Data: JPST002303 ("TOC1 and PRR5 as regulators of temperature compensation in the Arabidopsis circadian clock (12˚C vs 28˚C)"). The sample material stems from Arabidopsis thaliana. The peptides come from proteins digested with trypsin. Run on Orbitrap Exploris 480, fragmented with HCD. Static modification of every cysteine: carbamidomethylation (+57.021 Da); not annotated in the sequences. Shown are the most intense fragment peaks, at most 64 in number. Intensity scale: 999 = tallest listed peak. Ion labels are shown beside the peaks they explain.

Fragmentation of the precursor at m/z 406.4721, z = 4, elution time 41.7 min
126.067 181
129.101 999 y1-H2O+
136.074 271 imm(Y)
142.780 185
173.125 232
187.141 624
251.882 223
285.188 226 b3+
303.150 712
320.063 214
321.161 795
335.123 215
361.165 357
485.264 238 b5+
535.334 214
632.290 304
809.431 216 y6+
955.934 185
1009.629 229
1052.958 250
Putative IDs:
* KGVEAESIEELYKK (0.60)
* none of these (0.40)